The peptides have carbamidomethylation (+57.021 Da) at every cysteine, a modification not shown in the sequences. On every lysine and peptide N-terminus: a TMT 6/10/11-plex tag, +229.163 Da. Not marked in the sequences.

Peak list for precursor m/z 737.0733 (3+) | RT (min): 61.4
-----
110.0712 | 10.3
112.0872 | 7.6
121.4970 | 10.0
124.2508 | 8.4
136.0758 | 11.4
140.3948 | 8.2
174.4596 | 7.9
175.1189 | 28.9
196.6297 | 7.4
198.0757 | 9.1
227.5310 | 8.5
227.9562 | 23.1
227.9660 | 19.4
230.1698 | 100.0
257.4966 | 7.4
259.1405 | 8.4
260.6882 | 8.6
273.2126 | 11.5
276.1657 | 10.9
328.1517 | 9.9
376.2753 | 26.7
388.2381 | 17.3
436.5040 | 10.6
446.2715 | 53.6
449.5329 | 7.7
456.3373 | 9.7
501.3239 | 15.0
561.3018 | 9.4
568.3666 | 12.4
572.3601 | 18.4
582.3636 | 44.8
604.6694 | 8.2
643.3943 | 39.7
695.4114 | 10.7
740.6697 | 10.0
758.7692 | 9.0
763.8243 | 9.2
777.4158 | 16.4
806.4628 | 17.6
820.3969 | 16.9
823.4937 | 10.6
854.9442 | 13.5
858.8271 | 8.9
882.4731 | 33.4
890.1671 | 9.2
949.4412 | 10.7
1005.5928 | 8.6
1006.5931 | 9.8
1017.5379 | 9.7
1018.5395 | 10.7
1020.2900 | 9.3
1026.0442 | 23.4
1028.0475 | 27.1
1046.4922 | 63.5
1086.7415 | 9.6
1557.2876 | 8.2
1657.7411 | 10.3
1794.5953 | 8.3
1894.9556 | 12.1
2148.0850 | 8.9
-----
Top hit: ASLAAYKPECVDAVTR
Probability: 0.99
Precursor error: +0.1 ppm | Bond coverage: 12 of 15 | Precursor neutral mass: 2208.198 Da | Residues whose order the peaks leave open: A1-S2, C10-V11, A13-V14
Identified fragments: 175.1189 [y1], 276.1657 [y2], 446.2715 [y4], 561.3018 [y5], 820.3969 [y7], 949.4412 [y8], 1046.4922 [y9], 854.9442 [y13(2+)], 388.2381 [b2], 501.3239 [b3], 572.3601 [b4], 643.3943 [b5], 806.4628 [b6], 582.3636 [b7(2+)], 695.4114 [b9(2+)], 882.4731 [b12(2+)], 259.1405 [y2-NH3], 273.2126 [a1], 112.0872 [imm(R-NH3)], 136.0758 [imm(Y)], 230.1698 [cleaved tag]

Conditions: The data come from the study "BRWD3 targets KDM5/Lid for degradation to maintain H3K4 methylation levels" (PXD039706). Species of origin: Drosophila melanogaster. Recorded for this sample: material: embryos; time: 18-24 h after egg laying; extract: anti-HA immunoprecipitation; mixed conditions: BRWD3-HA IP and Oregon-R control IP, 3 replicates each. Proteins were cut into peptides with trypsin. Instrument = Orbitrap Fusion; fragmentation = HCD.